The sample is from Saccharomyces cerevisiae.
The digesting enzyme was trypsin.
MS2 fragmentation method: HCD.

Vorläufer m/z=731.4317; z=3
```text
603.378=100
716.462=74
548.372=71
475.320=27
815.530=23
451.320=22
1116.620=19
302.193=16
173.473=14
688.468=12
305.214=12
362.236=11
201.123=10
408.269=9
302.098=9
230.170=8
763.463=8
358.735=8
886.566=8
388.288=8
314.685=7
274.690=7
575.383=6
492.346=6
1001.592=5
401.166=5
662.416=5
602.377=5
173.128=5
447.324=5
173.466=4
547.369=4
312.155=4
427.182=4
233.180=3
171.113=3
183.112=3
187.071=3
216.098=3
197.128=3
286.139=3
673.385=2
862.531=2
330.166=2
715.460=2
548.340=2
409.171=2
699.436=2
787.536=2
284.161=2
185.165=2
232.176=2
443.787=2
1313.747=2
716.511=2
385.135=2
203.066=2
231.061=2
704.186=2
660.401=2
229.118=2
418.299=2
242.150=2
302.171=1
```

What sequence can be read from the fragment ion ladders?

For precursor m/z 731.4317 and charge 3+: neutral mass 2191.273 Da.

y series from the C-terminal end, starting value H2O + H+ (19.018):
y1 451.320: +432.302 = K(+304.21)
y2 548.372: +97.052 = P
y3 662.416: +114.044 = N
y4 763.463: +101.047 = T
y5 862.531: +99.068 = V
Gap between the last y ion and the whole peptide (MH+): 1329.75 = an unread stretch

b ladder from the N-terminus, baseline proton = 1.007:
b1 362.236: +361.229 = G with the terminal +304.21
b2 475.320: +113.084 = L/I
b3 603.378: +128.058 = Q
b4 716.462: +113.084 = L/I
b5 815.530: +99.068 = V
b6 886.566: +71.036 = A
b7 1001.592: +115.026 = D
b8 1116.620: +115.028 = D

b 1116.620 plus y 862.531 differs from the neutral mass plus two protons by 214.14 = possibly L/I + T

Reading, N- to C-terminus: (+304.21)-GLQLVADD(214.14 Da)VTNPK(+304.21) (unresolved stretches are given as masses). I and L are not distinguished.

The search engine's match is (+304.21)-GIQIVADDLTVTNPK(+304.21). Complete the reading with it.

214.14 = LT (calculated 214.132)
Total: 2191.267 Da calculated, 2191.273 Da from the precursor.

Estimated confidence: 99%
Marked peaks: 451.32 (y1); 548.37 (y2); 274.69 (y2^2); 662.42 (y3); 763.46 (y4); 862.53 (y5); 362.24 (b1); 475.32 (b2); 603.38 (b3); 716.46 (b4); 815.53 (b5); 886.57 (b6); 1001.59 (b7); 1116.62 (b8); 699.44 (b4-17); 447.32 (a2); 575.38 (a3); 688.47 (a4); 787.54 (a5); 171.11 (internal-VA); 173.13 (internal-TV-28); 183.11 (internal-TV-18); 187.07 (internal-AD); 201.12 (internal-TV); 203.07 (internal-DD-28); 216.10 (internal-TN); 229.12 (internal-DL); 231.06 (internal-DD); 242.15 (internal-IQ); 284.16 (internal-TVT-18); 286.14 (internal-VAD); 302.10 (internal-ADD); 302.17 (internal-TVT); 312.16 (internal-DLT-18); 330.17 (internal-DLT); 401.17 (internal-VADD); 305.21 (whole tag)